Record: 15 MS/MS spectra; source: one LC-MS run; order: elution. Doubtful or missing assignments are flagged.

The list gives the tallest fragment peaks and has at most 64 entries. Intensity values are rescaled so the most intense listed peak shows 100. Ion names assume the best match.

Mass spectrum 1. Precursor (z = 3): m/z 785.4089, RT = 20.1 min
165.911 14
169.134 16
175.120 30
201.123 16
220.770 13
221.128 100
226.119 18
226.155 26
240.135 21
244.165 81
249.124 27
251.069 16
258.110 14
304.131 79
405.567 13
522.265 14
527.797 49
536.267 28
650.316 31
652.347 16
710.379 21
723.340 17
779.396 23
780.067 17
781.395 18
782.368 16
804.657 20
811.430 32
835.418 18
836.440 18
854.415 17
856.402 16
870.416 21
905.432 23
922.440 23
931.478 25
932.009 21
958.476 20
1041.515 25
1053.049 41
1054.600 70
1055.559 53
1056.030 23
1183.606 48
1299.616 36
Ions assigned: y2 (244.165); y9 (1054.600); y9++ (527.797); y12++ (710.379); y18++ (1053.049); b2 (249.124); b9++ (536.267); b11 (1299.616); b11++ (650.316); y2-H2O (226.155); a2 (221.128); precursor-NH3+++ (779.396)
Potential peptides:
1. TFDQSKLNHVEPQEKNTLPK picked at isotope +1 [fairly high]

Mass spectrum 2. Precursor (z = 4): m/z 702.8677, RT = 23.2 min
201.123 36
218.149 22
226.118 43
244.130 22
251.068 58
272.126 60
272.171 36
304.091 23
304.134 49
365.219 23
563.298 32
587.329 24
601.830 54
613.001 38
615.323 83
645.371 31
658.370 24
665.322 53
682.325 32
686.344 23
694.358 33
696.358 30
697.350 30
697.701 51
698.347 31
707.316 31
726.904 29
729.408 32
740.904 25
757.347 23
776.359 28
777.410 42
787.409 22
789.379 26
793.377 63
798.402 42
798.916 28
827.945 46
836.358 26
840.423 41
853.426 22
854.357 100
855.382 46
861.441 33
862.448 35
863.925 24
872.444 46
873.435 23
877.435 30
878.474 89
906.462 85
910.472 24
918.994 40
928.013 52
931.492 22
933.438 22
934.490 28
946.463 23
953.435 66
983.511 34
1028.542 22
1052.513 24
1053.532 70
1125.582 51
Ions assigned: y11++ (645.371); y12++ (726.904); y14++ (827.945); y15++ (878.474); y16++ (928.013); b9 (854.357); b10 (953.435); b11 (1052.513); y16-H2O++ (918.994); b8-H2O (707.316); b9-H2O (836.358); precursor-NH3++++ (698.347)
Potential peptides:
1. HAGDIGSSEVVTTTYTTKVQEVKQTK picked at isotope +1 [low]

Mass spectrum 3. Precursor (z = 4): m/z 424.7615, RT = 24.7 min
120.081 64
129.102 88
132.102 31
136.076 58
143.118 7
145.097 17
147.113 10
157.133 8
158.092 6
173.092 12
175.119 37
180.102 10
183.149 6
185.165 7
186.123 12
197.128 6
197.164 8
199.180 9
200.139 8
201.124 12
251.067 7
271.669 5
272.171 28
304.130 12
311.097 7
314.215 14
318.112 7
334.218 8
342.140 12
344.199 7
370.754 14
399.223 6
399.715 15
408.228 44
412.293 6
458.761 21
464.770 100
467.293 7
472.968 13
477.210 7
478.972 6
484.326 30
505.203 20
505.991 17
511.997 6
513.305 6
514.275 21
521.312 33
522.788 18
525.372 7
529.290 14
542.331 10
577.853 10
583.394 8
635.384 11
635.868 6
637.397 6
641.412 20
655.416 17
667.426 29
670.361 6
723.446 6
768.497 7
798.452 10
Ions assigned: y1 (147.113); y5 (641.412); y9++ (529.290); b2 (200.139); b4 (412.293); b5 (525.372); y1-H2O (129.102)
Potential peptides:
1. AKLVIISNNTPQLRK picked at isotope +1 [low]

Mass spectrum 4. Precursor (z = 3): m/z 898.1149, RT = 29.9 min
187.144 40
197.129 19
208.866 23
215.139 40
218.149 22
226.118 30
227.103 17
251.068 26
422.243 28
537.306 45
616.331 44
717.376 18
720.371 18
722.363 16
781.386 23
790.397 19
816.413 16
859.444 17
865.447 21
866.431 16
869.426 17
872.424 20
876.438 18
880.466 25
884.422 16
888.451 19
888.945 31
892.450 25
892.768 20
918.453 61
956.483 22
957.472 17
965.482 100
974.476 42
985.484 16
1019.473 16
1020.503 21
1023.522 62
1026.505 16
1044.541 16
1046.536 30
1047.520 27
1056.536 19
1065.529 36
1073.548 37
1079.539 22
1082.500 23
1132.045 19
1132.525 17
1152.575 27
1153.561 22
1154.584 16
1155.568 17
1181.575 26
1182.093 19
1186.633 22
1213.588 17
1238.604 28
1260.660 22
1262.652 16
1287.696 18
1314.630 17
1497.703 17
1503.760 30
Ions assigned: y6 (781.386); y10 (1152.575); y13 (1497.703); y16++ (918.453); y18++ (1023.522); b2 (215.139); y19-NH3++ (1079.539); b2-H2O (197.129); b17-H2O++ (888.945); a2 (187.144)
Potential peptides:
1. ITDGEEPLPQIMVDGKADGERYEK picked at isotope +2 [fairly high]

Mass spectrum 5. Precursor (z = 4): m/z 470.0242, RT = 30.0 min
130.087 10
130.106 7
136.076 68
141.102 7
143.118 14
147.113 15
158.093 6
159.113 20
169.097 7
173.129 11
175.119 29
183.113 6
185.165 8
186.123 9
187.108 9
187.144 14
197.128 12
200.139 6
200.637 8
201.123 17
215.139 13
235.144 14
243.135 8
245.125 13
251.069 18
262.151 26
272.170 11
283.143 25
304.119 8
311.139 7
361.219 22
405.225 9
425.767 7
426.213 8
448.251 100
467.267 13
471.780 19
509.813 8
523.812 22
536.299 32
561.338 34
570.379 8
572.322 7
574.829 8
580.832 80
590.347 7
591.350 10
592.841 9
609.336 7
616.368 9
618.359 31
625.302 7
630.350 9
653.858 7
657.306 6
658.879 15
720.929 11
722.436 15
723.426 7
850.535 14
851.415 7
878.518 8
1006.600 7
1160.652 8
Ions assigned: y1 (175.119); y11++ (653.858); b2 (215.139); b3++ (186.123); b5 (570.379); b8++ (467.267); b9++ (523.812); y1-NH3 (158.093); b2-H2O (197.128); a2 (187.144)
Potential peptides:
1. LTRAKFESLVSDLIQR picked at isotope +1 [very low]

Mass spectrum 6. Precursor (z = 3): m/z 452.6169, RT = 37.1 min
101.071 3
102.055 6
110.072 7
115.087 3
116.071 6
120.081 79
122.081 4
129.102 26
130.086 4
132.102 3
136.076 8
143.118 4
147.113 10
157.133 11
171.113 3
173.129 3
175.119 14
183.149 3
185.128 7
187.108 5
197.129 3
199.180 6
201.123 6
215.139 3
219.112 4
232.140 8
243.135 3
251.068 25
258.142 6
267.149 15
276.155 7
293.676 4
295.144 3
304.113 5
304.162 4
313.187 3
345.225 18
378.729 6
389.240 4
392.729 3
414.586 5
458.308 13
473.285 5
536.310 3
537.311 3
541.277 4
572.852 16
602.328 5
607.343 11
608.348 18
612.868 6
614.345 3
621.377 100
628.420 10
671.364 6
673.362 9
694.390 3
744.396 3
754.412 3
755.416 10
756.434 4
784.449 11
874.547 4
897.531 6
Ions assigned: y1 (175.119); y2 (232.140); y3 (345.225); y4 (458.308); y6 (628.420); y8 (874.547); y10++ (572.852); y11++ (621.377); y11+++ (414.586); b7 (784.449); b7++ (392.729); b8 (897.531); y11-NH3++ (612.868); a2 (183.149); internal GL-CO (143.118); internal GL (171.113); internal PNRFV (614.345); internal PNRFVG (671.364); imm F (120.081)
Potential peptides:
1. IPNRFVGLIIGR picked at isotope +1 [high]

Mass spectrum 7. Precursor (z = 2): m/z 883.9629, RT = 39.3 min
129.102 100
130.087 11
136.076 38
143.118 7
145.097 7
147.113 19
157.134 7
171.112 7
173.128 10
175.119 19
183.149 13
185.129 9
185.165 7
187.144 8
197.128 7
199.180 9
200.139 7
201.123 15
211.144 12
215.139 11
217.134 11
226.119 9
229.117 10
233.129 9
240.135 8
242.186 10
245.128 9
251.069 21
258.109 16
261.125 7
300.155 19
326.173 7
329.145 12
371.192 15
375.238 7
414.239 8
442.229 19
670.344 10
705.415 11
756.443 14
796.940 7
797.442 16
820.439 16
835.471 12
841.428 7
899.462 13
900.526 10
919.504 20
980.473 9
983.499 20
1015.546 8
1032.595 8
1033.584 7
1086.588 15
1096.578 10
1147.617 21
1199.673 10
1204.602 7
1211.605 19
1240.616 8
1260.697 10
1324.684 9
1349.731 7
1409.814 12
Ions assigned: y1 (175.119); y3 (375.238); y8 (820.439); y9 (983.499); y10 (1096.578); y11 (1211.605); y12 (1324.684); b2 (185.129); b3 (300.155); b4 (371.192); b5 (442.229); b7 (670.344); y2-NH3 (245.128); y9-CH4SO (919.504); y11-CH4SO (1147.617); y12-CH4SO (1260.697); a2 (157.134); internal ADA (258.109); internal ADAA (329.145); imm Y (136.076)
Potential peptides:
1. LADAAIDIYGM(+15.99)AAVLSR picked at isotope +1 [high]

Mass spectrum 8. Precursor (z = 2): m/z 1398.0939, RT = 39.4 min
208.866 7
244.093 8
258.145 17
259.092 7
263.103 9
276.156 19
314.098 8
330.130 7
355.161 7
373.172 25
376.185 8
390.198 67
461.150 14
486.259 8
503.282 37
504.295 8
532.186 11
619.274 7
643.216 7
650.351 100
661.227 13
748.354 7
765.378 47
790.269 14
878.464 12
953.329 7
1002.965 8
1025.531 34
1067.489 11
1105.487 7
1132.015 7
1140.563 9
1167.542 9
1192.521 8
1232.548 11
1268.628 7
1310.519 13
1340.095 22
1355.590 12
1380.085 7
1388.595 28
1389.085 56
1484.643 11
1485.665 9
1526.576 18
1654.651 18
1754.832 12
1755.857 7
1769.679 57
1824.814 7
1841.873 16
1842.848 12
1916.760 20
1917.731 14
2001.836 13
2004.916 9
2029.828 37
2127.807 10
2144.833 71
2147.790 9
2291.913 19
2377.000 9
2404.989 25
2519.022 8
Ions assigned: y2 (276.156); y3 (390.198); y4 (503.282); y5 (650.351); y6 (765.378); y7 (878.464); y8 (1025.531); y9 (1140.563); y10 (1268.628); y15 (1754.832); y16 (1841.873); y17 (2004.916); y17++ (1002.965); y18++ (1067.489); y19++ (1132.015); y20++ (1167.542); y23++ (1340.095); b4 (461.150); b5 (532.186); b6 (661.227); b7 (790.269); b8 (953.329); b12 (1310.519); b14 (1526.576); b15 (1654.651); b16 (1769.679); b17 (1916.760); b18 (2029.828); b19 (2144.833); b20 (2291.913); b21 (2404.989); b22 (2519.022); y2-H2O (258.145); y3-NH3 (373.172); y4-NH3 (486.259); y6-NH3 (748.354); y16-NH3 (1824.814); b3-H2O (314.098); b6-H2O (643.216); b19-NH3 (2127.807); a18 (2001.836); a21 (2377.000); precursor-H2O++ (1388.595); precursor-NH3++ (1389.085); internal QD (244.093); internal EE (259.092); internal DF (263.103); internal EEA (330.130); internal DFI (376.185)
Potential peptides:
1. DSEEAEEYSGGRSEQDFIDFLNEK picked at isotope +1 [high]

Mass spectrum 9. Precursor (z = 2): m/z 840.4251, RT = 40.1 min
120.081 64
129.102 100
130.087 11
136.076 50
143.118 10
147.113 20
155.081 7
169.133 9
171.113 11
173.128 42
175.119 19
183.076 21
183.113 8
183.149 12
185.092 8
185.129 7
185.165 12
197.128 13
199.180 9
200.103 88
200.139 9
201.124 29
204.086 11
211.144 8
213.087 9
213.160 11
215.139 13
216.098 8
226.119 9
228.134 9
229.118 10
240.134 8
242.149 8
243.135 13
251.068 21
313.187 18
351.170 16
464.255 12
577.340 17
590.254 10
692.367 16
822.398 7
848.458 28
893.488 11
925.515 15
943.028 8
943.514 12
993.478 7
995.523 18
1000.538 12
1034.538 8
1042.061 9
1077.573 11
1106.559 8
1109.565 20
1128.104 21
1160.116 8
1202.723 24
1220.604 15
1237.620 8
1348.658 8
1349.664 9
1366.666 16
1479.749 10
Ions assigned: y1 (147.113); y3 (351.170); y4 (464.255); y5 (577.340); y6 (692.367); y8 (848.458); y9 (995.523); y10 (1109.565); y11 (1237.620); y12 (1366.666); y13 (1479.749); b2 (200.103); b3 (313.187); y1-H2O (129.102); y1-NH3 (130.087); y11-NH3 (1220.604); y12-H2O (1348.658); b2-NH3 (183.076); imm F (120.081); y12-H2O isotope (1349.664)
Potential peptides:
1. AQIEQNFGVDLLCTK picked at isotope +1 [fairly high]

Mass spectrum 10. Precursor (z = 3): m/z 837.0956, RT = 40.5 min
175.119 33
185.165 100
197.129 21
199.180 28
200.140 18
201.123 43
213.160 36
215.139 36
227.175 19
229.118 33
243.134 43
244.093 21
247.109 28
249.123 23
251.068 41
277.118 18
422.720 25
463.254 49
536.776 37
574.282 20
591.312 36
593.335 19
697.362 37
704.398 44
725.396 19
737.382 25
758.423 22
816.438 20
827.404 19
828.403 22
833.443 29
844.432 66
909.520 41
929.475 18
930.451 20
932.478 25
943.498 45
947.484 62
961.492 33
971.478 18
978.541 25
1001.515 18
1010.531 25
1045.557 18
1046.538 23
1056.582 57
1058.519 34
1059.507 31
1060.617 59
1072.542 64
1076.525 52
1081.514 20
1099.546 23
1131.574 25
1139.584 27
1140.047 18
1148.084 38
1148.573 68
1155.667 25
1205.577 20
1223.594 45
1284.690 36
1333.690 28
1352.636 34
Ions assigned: y5 (463.254); y6 (591.312); y7 (704.398); y8 (833.443); y9 (947.484); y10 (1076.525); y11 (1223.594); y12 (1352.636); y20++ (1099.546); y21++ (1148.084); b2 (213.160); b7 (725.396); b9 (909.520); b10 (1056.582); b11 (1155.667); b12 (1284.690); y2-H2O (200.140); y2-NH3 (201.123); y6-NH3 (574.282); y9-H2O (929.475); y9-NH3 (930.451); y10-H2O (1058.519); y10-NH3 (1059.507); y11-H2O (1205.577); b6-NH3 (593.335); a2 (185.165); internal VP (197.129); internal EL-CO (215.139); internal DI (229.118); internal EL (243.134); internal EN (244.093); internal EF-CO (249.123); internal EF (277.118)
Potential peptides:
1. LVPGRSDIAFVEFENELQSGTAK picked at isotope +2 [high]

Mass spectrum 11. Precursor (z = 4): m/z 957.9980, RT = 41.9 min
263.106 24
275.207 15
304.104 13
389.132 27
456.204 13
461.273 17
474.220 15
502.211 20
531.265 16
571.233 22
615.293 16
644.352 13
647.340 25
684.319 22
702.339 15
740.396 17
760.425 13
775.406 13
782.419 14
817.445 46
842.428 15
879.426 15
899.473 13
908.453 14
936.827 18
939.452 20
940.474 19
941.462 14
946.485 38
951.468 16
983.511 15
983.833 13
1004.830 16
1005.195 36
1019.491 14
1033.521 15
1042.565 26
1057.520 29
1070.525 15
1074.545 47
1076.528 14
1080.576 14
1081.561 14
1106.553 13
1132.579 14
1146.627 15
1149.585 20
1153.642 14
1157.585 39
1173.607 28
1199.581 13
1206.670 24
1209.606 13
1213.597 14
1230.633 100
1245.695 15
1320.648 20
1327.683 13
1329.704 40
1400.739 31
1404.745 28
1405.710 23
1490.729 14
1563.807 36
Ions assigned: y2 (275.207); y4 (461.273); y6 (647.340); y7 (760.425); y8 (817.445); y9 (946.485); y10 (1074.545); y11 (1173.607); y12 (1230.633); y13 (1329.704); y14 (1400.739); y15 (1563.807); y15++ (782.419); y27++ (1404.745); y27+++ (936.827); y30+++ (1042.565); y35+++ (1209.606); b5 (474.220); b7 (702.339); b10 (1019.491); b22++ (1132.579); b26++ (1327.683); y10-NH3 (1057.520); y12-NH3 (1213.597); b5-H2O (456.204); b6-H2O (571.233); b7-H2O (684.319); b12-H2O (1199.581); internal SGED (389.132)
Potential peptides:
1. SISGEDLLGM(+15.99)PTAQLHKAEVAVYAVGVQEGLADADKK picked at isotope +2 [fairly high]

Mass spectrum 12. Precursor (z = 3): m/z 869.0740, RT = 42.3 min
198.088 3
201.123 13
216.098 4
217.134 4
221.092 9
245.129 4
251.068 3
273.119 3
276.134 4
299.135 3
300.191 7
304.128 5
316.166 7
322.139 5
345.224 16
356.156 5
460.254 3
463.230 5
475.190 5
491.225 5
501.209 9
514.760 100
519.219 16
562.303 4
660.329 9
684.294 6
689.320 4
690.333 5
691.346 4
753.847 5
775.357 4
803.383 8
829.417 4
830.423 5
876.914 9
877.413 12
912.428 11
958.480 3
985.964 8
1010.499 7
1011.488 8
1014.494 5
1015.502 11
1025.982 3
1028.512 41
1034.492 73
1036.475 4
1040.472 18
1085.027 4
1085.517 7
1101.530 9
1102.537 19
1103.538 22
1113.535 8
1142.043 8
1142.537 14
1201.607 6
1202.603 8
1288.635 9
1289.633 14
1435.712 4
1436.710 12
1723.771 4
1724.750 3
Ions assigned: y3 (345.224); y4 (460.254); y6 (660.329); y7 (775.357); y9 (1028.512); y9++ (514.760); y12++ (689.320); y13++ (753.847); y14++ (803.383); y15++ (876.914); y16++ (912.428); y17++ (985.964); y18++ (1034.492); y19++ (1085.027); y20++ (1113.535); y21++ (1142.043); b2 (221.092); b3 (322.139); y9-H2O (1010.499); y9-NH3 (1011.488); y18-NH3++ (1025.982); b3-H2O (304.128); b6-H2O (519.219); internal GTG-H2O (198.088); internal GTG (216.098); internal PF-CO (217.134); internal PF (245.129); internal GTGG (273.119); internal PFA (316.166); internal PFAFV (562.303); internal PRDAED (684.294); internal PFAFVE (691.346); y15++ isotope (877.413); y21++ isotope (1142.537)
Potential peptides:
1. YGTGGTPFAFVEFSDPRDAEDAVR picked at isotope +1 [high]

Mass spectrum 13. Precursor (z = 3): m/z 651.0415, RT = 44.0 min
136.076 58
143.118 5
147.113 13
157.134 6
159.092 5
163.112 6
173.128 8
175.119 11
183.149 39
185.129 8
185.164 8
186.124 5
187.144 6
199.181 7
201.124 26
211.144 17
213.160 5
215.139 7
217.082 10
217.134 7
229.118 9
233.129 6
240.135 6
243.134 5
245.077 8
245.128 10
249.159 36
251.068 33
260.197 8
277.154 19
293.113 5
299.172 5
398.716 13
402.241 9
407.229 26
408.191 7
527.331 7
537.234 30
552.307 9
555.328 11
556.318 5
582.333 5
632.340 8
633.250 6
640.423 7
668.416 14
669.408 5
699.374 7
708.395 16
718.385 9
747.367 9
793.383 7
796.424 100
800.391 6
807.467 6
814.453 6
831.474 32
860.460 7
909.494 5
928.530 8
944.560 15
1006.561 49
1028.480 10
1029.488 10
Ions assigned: y1 (147.113); y2 (260.197); y4 (552.307); y5 (699.374); y6 (796.424); y6++ (398.716); y8 (1006.561); b2 (277.154); b7 (718.385); b8 (831.474); b9 (944.560); b8-NH3 (814.453); b8-H2O++ (407.229); a2 (249.159); internal LA-CO (157.134); internal IP-CO (183.149); internal LA (185.129); internal GK (186.124); internal IP (211.144); internal EI-CO (215.139); internal PF-CO (217.134); internal EI (243.134); internal PF (245.128); internal YE (293.113); internal QGL (299.172); internal PFY (408.191); internal PFYE (537.234); internal PIPFYE (747.367); imm Y (136.076)
Potential peptides:
1. YLAGKQGLIPIPFYEIK picked at isotope +1 [high]

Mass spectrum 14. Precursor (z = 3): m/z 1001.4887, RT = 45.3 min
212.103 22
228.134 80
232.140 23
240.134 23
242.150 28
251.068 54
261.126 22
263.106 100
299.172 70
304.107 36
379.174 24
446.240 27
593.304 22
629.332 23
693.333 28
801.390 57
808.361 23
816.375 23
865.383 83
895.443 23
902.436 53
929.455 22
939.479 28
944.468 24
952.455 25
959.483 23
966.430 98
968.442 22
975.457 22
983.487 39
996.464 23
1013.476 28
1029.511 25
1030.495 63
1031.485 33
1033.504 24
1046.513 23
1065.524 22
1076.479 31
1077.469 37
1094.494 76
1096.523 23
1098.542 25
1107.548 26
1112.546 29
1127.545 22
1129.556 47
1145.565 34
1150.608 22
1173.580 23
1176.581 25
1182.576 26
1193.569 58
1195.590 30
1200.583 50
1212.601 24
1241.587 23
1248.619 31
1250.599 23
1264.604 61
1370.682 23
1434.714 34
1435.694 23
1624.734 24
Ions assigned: y2 (232.140); y3 (379.174); y6 (693.333); y7 (808.361); y8 (865.383); y9 (966.430); y10 (1094.494); y11 (1193.569); y12 (1264.604); y14 (1434.714); b2 (228.134); b3 (299.172); b4 (446.240); b5 (593.304); b8 (895.443); b9 (952.455); b10 (1065.524); b16 (1624.734); y8-CH4SO (801.390); y9-CH4SO (902.436); y10-CH4SO (1030.495); y10-H2O (1076.479); y10-NH3 (1077.469); y11-CH4SO (1129.556); y28-NH3++ (1435.694); b11-H2O (1176.581); internal GIA (242.150)
Potential peptides:
1. NLAFFSTNGLEGNCVGIAVQTGDNTVM[+15.9949]GR picked at isotope +1 [fairly high]

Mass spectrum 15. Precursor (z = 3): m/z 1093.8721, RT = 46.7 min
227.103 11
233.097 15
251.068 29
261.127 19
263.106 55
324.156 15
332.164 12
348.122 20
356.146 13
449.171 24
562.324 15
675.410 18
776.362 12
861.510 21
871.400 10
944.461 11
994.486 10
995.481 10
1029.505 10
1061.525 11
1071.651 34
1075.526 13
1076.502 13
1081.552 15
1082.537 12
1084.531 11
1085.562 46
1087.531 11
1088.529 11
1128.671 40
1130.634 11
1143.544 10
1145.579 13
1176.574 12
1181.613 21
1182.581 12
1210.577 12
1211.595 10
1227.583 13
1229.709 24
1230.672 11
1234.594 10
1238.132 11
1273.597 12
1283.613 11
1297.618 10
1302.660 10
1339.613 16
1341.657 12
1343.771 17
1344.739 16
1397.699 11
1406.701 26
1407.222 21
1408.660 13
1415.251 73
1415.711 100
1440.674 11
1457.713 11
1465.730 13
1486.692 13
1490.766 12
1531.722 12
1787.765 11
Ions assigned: y5 (562.324); y6 (675.410); y8 (861.510); y10 (1071.651); y11 (1128.671); y12 (1229.709); y13 (1344.739); y21++ (1181.613); y22++ (1238.132); y23++ (1302.660); y25++ (1415.711); b3 (348.122); b4 (449.171); b15 (1787.765); y18-NH3++ (995.481); y25-H2O++ (1406.701); y25-NH3++ (1407.222); y26-NH3++ (1457.713); precursor-H2O+++ (1087.531); internal PEE (356.146)
Potential peptides:
1. SEMTPEELAQREQEEFN(+0.98)TGPLSVLTQSVK picked at isotope +1 [fairly high]

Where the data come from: Sample from Pocillopora acuta. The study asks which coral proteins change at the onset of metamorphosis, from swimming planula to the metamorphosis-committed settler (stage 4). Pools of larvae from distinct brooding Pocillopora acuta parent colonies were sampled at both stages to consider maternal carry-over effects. The sample: material: whole larvae (pool of 10); time: planula larva. Protein digestion was performed with trypsin. Which instrument and fragmentation? Q Exactive HF and HCD.